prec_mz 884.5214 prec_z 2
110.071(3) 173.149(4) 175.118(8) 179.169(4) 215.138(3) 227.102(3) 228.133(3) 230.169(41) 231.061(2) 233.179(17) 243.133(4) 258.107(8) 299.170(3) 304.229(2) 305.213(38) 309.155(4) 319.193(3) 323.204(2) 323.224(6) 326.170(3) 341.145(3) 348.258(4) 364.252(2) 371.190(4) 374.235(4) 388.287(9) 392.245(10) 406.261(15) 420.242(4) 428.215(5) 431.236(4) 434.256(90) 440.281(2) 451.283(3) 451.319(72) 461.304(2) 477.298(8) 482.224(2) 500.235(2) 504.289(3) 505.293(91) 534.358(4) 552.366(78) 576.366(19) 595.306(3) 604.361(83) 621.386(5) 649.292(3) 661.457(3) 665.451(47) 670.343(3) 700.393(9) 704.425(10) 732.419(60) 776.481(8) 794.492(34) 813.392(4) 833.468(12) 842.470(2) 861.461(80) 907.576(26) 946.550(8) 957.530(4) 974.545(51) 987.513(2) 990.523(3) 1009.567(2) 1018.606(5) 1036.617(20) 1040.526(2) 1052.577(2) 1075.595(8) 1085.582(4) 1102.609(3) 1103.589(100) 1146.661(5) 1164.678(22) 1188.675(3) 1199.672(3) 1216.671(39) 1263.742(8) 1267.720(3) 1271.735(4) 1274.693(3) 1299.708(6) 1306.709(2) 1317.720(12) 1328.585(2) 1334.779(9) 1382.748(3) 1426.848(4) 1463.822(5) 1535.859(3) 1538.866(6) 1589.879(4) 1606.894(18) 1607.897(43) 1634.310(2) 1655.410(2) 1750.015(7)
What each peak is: 1103.589 = b7 | 505.293 = b2 | 434.256 = b1 | 604.361 = b3 | 861.461 = b5 | 552.366 = y2 | 451.319 = y1 | 732.419 = b4 | 974.545 = b6 | 665.451 = y3 | 1216.671 = b8 | 305.213 = cleaved tag | 794.492 = y4 | 907.576 = y5 | 1164.678 = y7 | 1036.617 = y6 | 576.366 = a3 | 406.261 = a1 | 1317.720 = b9 | 833.468 = a5 | 704.425 = a4 | 1334.779 = y9 | 477.298 = a2 | 1075.595 = a7 | 258.107 = internal QE | 776.481 = y4-H2O | 1263.742 = y8 | 946.550 = a6 | 1299.708 = b9-H2O | 1018.606 = y6-H2O | 428.215 = internal AVQE | 1146.661 = y7-H2O | 243.133 = internal EL | 534.358 = y2-H2O | 1085.582 = b7-H2O | 371.190 = internal QEL | 228.133 = internal VQ | 1188.675 = a8 | 299.170 = internal AVQ | 215.138 = internal IT | 500.235 = internal QELE
Rank 1: (tmtpro)-EAVQELEITK(tmtpro) (secure)
Mods: a TMTpro tag on the N-terminus and a TMTpro tag on K10; Chemical formula: C66[13C]14H136N14[15N]4O25; Intensity explained: 77%; Bond coverage: 9 of 9; Protein: FYVE and coiled-coil domain-containing protein 1 (Fyco1, Q8VDC1); Measured neutral mass: 1767.028 Da; Order not shown by the fragments: none

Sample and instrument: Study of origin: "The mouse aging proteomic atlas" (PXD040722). Species: Mus musculus. Sample conditions: strain: C57BL/6J; genotype: wild type; mixed in run: ages 6, 15, 24 and 30 months. The enzyme used for digestion was trypsin. What were the spectra measured on? Orbitrap Fusion Lumos.